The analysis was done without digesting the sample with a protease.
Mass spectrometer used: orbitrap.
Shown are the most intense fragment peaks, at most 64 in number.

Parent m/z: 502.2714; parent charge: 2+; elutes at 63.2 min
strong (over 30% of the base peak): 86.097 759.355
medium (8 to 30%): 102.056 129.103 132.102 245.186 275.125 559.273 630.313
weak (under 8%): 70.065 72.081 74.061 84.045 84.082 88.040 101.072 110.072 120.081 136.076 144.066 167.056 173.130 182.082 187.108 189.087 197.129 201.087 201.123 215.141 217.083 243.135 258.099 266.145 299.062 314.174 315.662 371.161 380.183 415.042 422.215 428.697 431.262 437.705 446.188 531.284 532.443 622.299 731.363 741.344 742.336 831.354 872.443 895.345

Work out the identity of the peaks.
m/z 84.045: Imm-E-H2O
m/z 86.097: Imm-L/I
m/z 102.056: Imm-E
m/z 110.072: Imm-H
m/z 132.102: y1+
m/z 201.087: AE internal
m/z 215.141: EL-CO internal
m/z 243.135: EL internal
m/z 245.186: y2+
m/z 275.125: b2+
m/z 314.174: IAE internal
m/z 315.662: b6++
m/z 371.161: b3-H2O+
m/z 380.183: b7++
m/z 422.215: HNGI internal
m/z 446.188: b4+
m/z 531.284: a5+
m/z 559.273: b5+
m/z 630.313: b6+
m/z 731.363: a7+
m/z 741.344: b7-H2O+
m/z 742.336: b7-NH3+
m/z 759.355: b7+
m/z 872.443: b8+

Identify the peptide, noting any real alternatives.
HHNGIAELL 99%

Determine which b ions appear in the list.
b2, b4, b5, b6, b7 and b8.

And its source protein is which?
Serine/threonine-protein phosphatase 2A 56 kDa regulatory subunit delta isoform (PPP2R5D, Q14738), residues 293 to 301; it is shared, with other genes numbering 1.

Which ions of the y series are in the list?
y1 and y2.

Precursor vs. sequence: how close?
m/z (calc) = 502.2696; error = +3.6 ppm.